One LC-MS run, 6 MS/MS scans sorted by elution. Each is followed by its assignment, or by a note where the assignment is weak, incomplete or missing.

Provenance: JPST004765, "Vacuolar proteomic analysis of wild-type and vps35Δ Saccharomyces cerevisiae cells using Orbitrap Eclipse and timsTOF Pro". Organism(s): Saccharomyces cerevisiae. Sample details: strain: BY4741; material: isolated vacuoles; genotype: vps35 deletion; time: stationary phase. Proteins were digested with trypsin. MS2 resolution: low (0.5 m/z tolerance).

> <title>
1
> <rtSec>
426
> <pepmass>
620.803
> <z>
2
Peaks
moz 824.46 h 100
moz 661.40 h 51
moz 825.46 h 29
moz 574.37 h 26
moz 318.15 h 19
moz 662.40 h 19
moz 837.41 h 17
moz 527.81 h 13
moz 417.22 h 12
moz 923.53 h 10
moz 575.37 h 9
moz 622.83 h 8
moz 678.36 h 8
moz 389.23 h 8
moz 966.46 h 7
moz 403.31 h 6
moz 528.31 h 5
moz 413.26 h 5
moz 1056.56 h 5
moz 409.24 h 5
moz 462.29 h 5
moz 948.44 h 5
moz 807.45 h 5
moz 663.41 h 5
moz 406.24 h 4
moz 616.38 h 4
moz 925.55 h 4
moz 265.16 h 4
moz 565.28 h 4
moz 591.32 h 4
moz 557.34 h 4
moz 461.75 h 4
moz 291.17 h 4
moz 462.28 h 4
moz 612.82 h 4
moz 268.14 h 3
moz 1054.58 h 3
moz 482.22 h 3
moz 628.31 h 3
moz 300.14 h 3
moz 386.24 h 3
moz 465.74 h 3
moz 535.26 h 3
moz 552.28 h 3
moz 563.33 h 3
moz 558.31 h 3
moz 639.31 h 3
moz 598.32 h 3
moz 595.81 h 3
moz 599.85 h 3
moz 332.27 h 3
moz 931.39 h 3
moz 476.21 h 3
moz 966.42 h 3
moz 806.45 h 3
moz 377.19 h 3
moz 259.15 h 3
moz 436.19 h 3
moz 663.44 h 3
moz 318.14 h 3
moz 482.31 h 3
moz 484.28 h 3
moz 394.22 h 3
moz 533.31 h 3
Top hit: GEMVYSGNAK[+57.0215]K
Reliability: 65%
Other candidates: -
Peak identities: {"824.46": "y7", "661.40": "y6", "825.46": "y7 isotope", "574.37": "y5", "318.15": "b3", "662.40": "y6 isotope", "527.81": "y9²⁺", "417.22": "b4", "923.53": "y8", "575.37": "y5 isotope", "389.23": "a4", "403.31": "y3", "462.29": "y8²⁺", "807.45": "y7-NH3", "557.34": "y5-NH3", "1054.58": "y9", "300.14": "b3-H2O", "386.24": "y3-NH3", "552.28": "a5", "639.31": "a6", "332.27": "y2", "806.45": "y7-H2O"}

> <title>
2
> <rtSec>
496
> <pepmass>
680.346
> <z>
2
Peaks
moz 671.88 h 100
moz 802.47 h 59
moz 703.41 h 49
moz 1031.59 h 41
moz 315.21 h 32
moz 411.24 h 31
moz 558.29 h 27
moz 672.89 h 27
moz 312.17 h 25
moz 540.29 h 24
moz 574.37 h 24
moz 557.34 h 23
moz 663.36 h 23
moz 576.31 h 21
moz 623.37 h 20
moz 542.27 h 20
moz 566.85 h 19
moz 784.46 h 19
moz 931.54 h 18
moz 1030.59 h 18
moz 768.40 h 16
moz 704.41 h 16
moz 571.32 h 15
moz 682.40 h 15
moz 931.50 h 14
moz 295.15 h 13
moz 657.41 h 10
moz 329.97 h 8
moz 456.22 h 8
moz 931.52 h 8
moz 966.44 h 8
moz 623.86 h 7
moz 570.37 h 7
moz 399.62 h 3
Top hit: NNTVEVEDVK[+57.0215]R
Reliability: 70%
Other candidates: -
Peak identities: {"802.47": "y6", "703.41": "y5", "411.24": "b4-H2O", "558.29": "b5", "312.17": "b3-H2O", "540.29": "b5-H2O", "574.37": "y4", "557.34": "y4-NH3 or y9-H2O²⁺", "623.37": "y10²⁺", "784.46": "y6-H2O", "931.54": "y7", "1030.59": "y8", "768.40": "b7-H2O", "704.41": "y5 isotope", "657.41": "b6"}

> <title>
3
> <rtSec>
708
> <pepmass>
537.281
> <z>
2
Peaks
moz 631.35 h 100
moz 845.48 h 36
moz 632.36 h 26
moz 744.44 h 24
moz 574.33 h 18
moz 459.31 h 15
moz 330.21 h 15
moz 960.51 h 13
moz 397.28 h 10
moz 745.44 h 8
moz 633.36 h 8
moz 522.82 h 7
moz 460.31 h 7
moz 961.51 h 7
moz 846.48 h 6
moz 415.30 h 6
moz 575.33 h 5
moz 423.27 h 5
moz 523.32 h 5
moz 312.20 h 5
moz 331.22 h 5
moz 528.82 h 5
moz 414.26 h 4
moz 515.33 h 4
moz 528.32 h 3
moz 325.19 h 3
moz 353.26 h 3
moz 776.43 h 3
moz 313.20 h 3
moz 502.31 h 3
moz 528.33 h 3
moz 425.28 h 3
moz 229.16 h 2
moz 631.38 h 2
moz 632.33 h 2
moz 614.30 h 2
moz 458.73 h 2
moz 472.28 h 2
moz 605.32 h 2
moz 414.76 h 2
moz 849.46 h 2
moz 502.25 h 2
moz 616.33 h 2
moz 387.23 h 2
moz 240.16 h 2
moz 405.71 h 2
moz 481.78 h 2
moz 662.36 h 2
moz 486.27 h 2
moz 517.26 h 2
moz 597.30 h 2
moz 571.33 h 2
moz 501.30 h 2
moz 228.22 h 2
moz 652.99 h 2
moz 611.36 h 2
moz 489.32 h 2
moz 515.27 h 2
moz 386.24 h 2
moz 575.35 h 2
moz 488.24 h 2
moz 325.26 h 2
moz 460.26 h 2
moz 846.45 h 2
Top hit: IDTIGN[+0.9840]GLNR
Reliability: 75%
Other candidates: IDTIGNGLN[+0.9840]R - 20%
Peak identities, assuming the first: {"631.35": "y6", "845.48": "y8", "744.44": "y7", "574.33": "y5", "459.31": "y4", "330.21": "b3", "960.51": "y9", "745.44": "y7 isotope", "961.51": "y9 isotope", "415.30": "a4", "575.33": "y5 isotope", "423.27": "y8²⁺", "312.20": "b3-H2O", "528.32": "p-H2O²⁺", "425.28": "b4-H2O", "229.16": "b2", "614.30": "y6-NH3", "597.30": "b6-H2O", "460.26": "y4 isotope", "846.45": "y8 isotope"}

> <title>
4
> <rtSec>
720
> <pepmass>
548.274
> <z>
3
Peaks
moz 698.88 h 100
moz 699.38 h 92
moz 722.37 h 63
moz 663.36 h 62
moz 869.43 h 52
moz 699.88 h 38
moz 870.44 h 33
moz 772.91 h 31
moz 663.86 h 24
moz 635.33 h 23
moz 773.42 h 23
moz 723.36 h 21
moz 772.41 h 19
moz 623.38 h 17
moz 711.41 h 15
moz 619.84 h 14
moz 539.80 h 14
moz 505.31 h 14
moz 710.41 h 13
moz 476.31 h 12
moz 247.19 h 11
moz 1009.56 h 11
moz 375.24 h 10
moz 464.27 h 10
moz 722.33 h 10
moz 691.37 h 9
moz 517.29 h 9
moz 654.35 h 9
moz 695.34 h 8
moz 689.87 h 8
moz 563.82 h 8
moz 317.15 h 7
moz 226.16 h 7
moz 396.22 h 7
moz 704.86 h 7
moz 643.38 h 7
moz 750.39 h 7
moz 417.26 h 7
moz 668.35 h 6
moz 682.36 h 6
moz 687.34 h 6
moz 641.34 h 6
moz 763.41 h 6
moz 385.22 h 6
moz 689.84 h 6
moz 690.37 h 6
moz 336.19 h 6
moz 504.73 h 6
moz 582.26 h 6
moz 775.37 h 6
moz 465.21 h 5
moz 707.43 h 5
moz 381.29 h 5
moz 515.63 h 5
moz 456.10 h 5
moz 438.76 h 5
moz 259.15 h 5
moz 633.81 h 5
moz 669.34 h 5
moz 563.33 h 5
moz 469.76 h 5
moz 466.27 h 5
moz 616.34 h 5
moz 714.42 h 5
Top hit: VFASNDGGK[+57.0215]SFSEIK
Reliability: 70%
Other candidates: -
Peak identities: {"698.88": "y13²⁺", "663.36": "y12²⁺", "772.41": "y14²⁺", "623.38": "y5", "619.84": "y11²⁺", "505.31": "y9²⁺", "710.41": "y6", "476.31": "y4", "247.19": "b2", "1009.56": "y9", "691.37": "b7", "654.35": "y12-H2O²⁺", "689.87": "y13-H2O²⁺", "616.34": "b6-H2O"}

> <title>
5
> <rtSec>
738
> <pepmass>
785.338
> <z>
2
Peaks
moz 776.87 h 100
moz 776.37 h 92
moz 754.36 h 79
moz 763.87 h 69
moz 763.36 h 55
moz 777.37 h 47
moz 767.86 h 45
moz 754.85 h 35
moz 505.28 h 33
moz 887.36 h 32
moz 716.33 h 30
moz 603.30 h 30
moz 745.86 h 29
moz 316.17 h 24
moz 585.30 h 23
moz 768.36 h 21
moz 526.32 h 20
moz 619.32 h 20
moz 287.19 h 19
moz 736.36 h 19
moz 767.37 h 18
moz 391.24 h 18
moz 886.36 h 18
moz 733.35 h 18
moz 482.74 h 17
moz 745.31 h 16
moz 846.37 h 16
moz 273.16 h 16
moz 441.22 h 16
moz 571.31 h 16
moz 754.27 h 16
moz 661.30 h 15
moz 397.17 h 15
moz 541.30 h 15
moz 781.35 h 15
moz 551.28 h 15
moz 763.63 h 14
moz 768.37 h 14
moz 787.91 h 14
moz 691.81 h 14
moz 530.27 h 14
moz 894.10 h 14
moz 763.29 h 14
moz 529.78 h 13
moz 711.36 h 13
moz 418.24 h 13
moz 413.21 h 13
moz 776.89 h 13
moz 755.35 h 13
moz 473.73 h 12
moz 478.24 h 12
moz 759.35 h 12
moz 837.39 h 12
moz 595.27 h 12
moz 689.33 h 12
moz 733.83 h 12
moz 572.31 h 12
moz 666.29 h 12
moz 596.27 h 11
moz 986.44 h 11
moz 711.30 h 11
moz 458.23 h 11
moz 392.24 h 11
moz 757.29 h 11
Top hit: LGDDGLIENNNTDR with an aluminium ion in place of three protons (+23.958 Da) (unlocalised)
Reliability: 90%
Other candidates: -
Peak identities: {"776.37": "p-H2O²⁺", "505.28": "y4", "716.33": "y6-NH3", "585.30": "y10²⁺", "619.32": "y5", "391.24": "y3", "886.36": "y7", "733.35": "y6", "273.16": "y2-NH3", "571.31": "b6", "837.39": "b8", "458.23": "b5"}

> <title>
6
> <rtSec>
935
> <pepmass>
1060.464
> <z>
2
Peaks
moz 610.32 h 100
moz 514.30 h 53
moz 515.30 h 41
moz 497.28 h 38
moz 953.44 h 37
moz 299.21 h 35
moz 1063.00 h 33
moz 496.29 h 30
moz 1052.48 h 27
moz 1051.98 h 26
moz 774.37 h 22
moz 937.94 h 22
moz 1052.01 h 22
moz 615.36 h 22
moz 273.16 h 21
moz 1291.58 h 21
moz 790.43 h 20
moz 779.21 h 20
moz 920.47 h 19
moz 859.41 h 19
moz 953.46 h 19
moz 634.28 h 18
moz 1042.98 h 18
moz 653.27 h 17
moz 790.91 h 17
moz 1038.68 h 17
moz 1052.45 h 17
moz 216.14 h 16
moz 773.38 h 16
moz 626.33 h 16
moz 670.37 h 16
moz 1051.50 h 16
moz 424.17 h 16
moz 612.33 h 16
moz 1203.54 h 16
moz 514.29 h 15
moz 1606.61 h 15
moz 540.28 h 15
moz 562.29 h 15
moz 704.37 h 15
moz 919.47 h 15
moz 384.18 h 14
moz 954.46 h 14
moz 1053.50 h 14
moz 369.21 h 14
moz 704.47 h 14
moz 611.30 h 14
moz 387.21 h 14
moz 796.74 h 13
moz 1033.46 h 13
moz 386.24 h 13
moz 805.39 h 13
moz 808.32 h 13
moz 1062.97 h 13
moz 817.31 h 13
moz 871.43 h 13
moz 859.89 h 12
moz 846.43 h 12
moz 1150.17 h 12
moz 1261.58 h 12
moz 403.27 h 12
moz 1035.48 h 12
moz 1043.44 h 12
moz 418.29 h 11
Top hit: SQGLQFQEDNEAYNFDSK
Reliability: 90%
Other candidates: -
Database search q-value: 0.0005
Order taken from the database: S1-Q2, F6-D9, N10-A12, F15-K18
Peak identities: {"610.32": "y5", "514.30": "b5", "497.28": "b5-NH3", "496.29": "y4", "273.16": "b3", "216.14": "b2", "773.38": "y6", "1051.50": "p-H2O²⁺", "1606.61": "y13", "369.21": "b4-NH3", "611.30": "y5 isotope", "1033.46": "b9", "386.24": "b4"}